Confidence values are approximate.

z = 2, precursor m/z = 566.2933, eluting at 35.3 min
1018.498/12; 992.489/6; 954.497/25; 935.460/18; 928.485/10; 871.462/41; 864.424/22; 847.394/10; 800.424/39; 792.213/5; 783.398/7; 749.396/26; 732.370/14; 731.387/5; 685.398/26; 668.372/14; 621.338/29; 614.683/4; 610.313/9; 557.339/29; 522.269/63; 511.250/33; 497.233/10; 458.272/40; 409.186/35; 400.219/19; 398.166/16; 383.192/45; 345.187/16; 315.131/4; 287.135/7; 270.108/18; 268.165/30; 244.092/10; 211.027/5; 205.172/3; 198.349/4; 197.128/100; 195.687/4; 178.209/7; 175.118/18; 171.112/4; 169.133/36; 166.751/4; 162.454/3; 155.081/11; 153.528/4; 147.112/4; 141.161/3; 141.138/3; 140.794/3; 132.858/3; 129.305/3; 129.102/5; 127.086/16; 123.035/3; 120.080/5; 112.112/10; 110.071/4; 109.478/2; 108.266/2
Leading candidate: (+26)-IGADQVLSM(ox)R
Chance of being right: 90%
Other contenders: -
Modifications: an acetaldehyde adduct on the N-terminus and oxidation on M9 | Matched intensity: 75% | Bond coverage: 8 of 9 | Protein match: Membrane protein insertase YidC (yidC, A5FHA5) | Position in protein: 171-180 | Neutral mass: 1130.572 Da | Order taken from the database: S8-M9
Explained peaks:
112.112 a1
169.133 a2
175.118 y1
197.128 b2
244.092 internal-DQ
268.165 b3
315.131 internal-ADQ
345.187 y3-CH4SO
383.192 b4
409.186 y3
458.272 y4-CH4SO
511.250 b5
522.269 y4
557.339 y5-CH4SO
610.313 b6
621.338 y5
685.398 y6-CH4SO
731.387 y6-H2O
732.370 y6-NH3
749.396 y6
800.424 y7-CH4SO
847.394 y7-NH3
864.424 y7
871.462 y8-CH4SO
928.485 y9-CH4SO
935.460 y8
992.489 y9

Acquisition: organism=Flavobacterium johnsoniae UW101. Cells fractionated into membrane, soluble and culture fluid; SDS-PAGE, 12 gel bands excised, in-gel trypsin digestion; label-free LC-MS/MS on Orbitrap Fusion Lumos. The sample: strain: UW101; extract: SDS-PAGE gel bands, trypsin digest. Digestion enzyme: trypsin. Tandem mass spectra were obtained on Orbitrap Fusion Lumos.